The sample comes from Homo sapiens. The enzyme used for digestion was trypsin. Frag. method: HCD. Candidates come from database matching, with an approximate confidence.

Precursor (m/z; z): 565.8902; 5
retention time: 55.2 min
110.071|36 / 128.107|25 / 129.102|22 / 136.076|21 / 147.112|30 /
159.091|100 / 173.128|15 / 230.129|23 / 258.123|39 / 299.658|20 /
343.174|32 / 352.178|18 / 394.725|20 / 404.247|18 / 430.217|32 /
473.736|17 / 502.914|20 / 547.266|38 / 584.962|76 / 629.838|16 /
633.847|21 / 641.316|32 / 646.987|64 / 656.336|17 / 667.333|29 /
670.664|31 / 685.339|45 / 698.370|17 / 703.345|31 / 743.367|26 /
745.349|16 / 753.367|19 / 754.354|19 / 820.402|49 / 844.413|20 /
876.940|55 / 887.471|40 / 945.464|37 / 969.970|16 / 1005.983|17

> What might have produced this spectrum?
[Acetyl]-LHHVSSLAWLDEHTLVTTSHDASVK - 99%

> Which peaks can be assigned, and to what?
110.071 [imm. H]; 128.107 [a1]; 129.102 [y1-H2O]; 147.112 [y1]; 159.091 [imm. W]; 230.129 [internal AW-CO]; 258.123 [internal AW]; 299.658 [b5-H2O(2+)]; 343.174 [b6-H2O(2+)]; 352.178 [b6(2+)]; 404.247 [y4]; 430.217 [b3]; 547.266 [y15(3+)]; 584.962 [y16(3+)]; 629.838 [y12(2+)]; 646.987 [y17(3+)]; 656.336 [y6]; 670.664 [y18(3+)]; 685.339 [b6-H2O]; 698.370 [y13(2+)]; 703.345 [b6]; 743.367 [y7]; 820.402 [y15(2+)]; 844.413 [y8]; 876.940 [y16(2+)]; 887.471 [b8]; 945.464 [y9]; 969.970 [y17(2+)]

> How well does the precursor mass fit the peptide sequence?
Taking 565.8902 as the calculated m/z, the error equals +0.1 ppm.

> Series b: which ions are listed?
b3, b6 and b8.

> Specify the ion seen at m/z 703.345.
m/z 703.345 is assigned as b6, that is, the first 6 residues (LHHVSS), charge 1+.

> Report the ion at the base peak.
The ion imm. W gives the peak at m/z 159.091; it corresponds to the immonium ion of tryptophan.